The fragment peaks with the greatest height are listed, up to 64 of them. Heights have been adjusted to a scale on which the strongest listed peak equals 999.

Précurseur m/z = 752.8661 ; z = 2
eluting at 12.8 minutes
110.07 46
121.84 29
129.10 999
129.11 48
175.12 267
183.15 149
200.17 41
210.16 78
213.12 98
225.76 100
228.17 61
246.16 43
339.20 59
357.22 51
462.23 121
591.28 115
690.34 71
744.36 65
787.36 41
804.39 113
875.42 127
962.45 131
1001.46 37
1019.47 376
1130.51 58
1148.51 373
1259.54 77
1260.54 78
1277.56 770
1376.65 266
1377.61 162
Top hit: KVEEGSANVEATDR, probability 0.99
Modifications: none
Elemental formula: C60H101N19O26
Theoretical neutral mass: 1503.7165 Da
Precursor error: +0.8 ppm
Backbone bonds with an ion: 11 of 13
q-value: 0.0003
Order not shown by the fragments: A11-D13
Peaks accounted for:
110.07 46 [n/a]
121.84 29 [n/a]
129.10 999 [n/a]
129.11 48 [imm. R]
175.12 267 [y1]
183.15 149 [n/a]
200.17 41 [a2]
210.16 78 [b2-H2O]
213.12 98 [n/a]
225.76 100 [n/a]
228.17 61 [b2]
246.16 43 [n/a]
339.20 59 [b3-H2O]
357.22 51 [b3]
462.23 121 [y4]
591.28 115 [y5]
690.34 71 [y6]
744.36 65 [precursor-NH3++]
787.36 41 [y7-NH3]
804.39 113 [y7]
875.42 127 [y8]
962.45 131 [y9]
1001.46 37 [y10-H2O]
1019.47 376 [y10]
1130.51 58 [y11-H2O]
1148.51 373 [y11]
1259.54 77 [y12-H2O]
1260.54 78 [y12-NH3]
1277.56 770 [y12]
1376.65 266 [y13]
1377.61 162 [n/a]

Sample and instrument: The proteins had been digested by trypsin. Fragmentation used: HCD.